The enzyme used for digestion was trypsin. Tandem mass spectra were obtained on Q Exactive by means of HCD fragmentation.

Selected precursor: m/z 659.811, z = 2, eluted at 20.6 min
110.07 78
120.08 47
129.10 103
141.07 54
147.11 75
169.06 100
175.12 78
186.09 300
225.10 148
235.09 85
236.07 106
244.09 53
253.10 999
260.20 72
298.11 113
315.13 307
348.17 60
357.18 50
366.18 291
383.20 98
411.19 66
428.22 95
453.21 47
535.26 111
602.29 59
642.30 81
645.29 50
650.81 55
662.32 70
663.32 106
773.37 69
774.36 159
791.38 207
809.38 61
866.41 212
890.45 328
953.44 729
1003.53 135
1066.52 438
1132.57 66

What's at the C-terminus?
Arginine, symbol R.

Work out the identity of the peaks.
110.07 [imm H], 120.08 [imm F], 175.12 [y(1)], 225.10 [a(2)], 235.09 [b(2)-H2O], 253.10 [b(2)], 348.17 [b(3)-H2O], 366.18 [b(3)], 453.21 [b(4)], 602.29 [y(10)(2+)], 645.29 [y(5)-NH3], 650.81 [parent-H2O(2+)], 662.32 [y(5)], 809.38 [y(6)], 866.41 [y(7)], 953.44 [y(8)], 1066.52 [y(9)]

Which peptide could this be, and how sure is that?
DHLSGFNVC[Carbamidomethyl]NR
Confidence: very strong, 99%

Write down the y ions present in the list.
y1, y5, y6, y7, y8, y9 and y10.

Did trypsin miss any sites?
Zero.

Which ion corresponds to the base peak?
It is b(2) at m/z 253.10: the first 2 residues (DH), charge 1+.

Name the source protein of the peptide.
Splicing factor 3B subunit 6 (SF3B6, Q9Y3B4), residues 75 to 85.